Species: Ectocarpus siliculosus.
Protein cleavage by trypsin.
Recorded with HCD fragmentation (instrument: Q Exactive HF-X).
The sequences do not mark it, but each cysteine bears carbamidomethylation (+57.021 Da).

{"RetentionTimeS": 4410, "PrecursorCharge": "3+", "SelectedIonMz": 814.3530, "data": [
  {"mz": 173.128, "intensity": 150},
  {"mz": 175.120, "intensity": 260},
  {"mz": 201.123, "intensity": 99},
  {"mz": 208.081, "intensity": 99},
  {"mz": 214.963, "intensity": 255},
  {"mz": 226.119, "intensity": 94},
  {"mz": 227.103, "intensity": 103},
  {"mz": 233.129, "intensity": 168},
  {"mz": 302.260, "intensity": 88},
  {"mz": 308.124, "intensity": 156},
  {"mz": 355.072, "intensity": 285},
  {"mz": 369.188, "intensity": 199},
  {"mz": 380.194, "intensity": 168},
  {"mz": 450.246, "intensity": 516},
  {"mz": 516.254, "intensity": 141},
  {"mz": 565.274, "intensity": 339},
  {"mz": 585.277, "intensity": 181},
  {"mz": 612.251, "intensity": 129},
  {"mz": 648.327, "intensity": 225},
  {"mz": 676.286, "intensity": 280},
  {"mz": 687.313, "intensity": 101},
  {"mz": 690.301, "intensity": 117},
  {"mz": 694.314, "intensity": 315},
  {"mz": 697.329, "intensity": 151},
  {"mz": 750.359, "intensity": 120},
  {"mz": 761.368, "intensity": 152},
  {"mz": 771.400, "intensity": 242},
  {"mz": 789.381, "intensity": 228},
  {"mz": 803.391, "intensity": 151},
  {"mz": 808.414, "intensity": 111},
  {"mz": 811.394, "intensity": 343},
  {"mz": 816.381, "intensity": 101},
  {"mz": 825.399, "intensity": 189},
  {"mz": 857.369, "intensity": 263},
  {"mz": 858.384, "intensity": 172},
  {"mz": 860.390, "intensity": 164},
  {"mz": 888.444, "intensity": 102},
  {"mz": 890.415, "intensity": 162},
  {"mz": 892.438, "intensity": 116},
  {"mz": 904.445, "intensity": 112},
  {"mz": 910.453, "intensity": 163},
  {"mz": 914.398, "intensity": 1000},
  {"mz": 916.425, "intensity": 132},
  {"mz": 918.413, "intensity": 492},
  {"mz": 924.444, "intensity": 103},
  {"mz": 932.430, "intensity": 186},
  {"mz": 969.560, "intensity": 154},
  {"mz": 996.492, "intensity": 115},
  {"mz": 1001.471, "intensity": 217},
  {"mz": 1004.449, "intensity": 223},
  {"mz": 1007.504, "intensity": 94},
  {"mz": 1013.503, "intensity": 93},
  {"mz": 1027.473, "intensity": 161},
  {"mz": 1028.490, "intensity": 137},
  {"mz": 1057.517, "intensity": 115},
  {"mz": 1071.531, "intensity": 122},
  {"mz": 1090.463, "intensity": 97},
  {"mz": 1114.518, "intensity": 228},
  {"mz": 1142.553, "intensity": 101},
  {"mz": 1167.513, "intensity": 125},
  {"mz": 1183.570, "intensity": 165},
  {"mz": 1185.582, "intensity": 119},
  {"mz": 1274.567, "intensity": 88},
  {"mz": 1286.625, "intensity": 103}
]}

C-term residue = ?
Arginine, R.

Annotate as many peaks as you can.
175.120 is y(1), 308.124 is b(3), 380.194 is internal-PGPQ, 450.246 is y(4), 565.274 is y(5), 687.313 is b(7), 694.314 is y(6), 857.369 is y(7), 914.398 is y(8), 1004.449 is b(10), 1027.473 is y(9), 1114.518 is y(10), 1167.513 is b(11), 1274.567 is y(11)

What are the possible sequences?
SGYPGPQGPYYCSIGYEN[+0.9840]AFGR
Reliability: very likely
Also possible: none

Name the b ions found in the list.
b3, b7, b10 and b11.

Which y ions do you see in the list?
y1, y4, y5, y6, y7, y8, y9, y10 and y11.